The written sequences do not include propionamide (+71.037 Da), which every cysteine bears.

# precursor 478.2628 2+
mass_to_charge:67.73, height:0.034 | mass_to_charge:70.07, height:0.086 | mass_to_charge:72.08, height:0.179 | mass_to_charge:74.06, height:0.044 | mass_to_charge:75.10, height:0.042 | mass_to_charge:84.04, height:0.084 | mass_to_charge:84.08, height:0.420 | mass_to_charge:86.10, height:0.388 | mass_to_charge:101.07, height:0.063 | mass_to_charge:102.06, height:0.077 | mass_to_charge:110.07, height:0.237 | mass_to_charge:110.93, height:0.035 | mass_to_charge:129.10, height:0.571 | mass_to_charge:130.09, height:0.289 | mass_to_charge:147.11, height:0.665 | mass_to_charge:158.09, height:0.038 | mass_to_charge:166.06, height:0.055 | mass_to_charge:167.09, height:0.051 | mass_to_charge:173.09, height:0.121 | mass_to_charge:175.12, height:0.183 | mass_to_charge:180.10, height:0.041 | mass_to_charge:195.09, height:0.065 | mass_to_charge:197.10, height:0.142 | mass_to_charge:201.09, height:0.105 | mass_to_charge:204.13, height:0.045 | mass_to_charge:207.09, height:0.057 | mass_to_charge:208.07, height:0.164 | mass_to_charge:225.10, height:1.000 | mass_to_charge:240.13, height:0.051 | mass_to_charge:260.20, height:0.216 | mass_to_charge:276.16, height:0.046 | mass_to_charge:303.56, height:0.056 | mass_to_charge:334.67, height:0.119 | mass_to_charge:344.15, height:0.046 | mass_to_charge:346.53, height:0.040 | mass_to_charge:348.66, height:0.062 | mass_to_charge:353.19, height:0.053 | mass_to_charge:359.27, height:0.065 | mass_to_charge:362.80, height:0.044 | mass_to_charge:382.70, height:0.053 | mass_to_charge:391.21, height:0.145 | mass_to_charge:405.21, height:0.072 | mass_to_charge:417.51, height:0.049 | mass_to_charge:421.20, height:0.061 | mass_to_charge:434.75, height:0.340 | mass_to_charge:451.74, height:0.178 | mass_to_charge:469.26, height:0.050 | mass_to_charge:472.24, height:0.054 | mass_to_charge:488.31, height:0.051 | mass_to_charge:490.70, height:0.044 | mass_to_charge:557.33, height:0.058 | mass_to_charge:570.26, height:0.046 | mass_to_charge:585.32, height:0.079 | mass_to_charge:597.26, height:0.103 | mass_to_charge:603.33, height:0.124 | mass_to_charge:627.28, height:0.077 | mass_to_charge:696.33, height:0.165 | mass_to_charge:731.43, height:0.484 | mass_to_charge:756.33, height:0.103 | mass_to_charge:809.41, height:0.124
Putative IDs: {"SHKDEVIK": "near certain, 99%"}
Monoisotopic mass: 954.5134 Da
Precursor error: -2.5 ppm
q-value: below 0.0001
Observed mass: 954.511 Da
Stretches of unproven order: none
Fragment ions:
72.08 Imm-V
84.04 Imm-E-H2O
84.08 Imm-K-NH3
86.10 Imm-L/I
102.06 Imm-E
110.07 Imm-H
129.10 y1-H2O
130.09 y1-NH3
147.11 y1
197.10 a2
207.09 b2-H2O
225.10 b2
260.20 y2
344.15 DEV internal
348.66 b6++
353.19 b3
359.27 y3
405.21 b7++
434.75 y7++
469.26 parent-H2O++
488.31 y4
585.32 y5-H2O
597.26 b5
603.33 y5
696.33 b6
731.43 y6
809.41 b7

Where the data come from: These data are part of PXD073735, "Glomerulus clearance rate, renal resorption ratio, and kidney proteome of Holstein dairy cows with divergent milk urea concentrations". Origin (species): Bos taurus. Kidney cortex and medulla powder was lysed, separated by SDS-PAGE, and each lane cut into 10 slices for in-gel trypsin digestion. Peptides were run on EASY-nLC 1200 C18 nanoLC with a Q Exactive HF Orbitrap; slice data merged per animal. Experimental condition: strain: German Holstein; material: kidney cortex and medulla; medium: total mixed ration, 15% crude protein. Digestion protease: trypsin. Acquisition instrument: Q Exactive HF.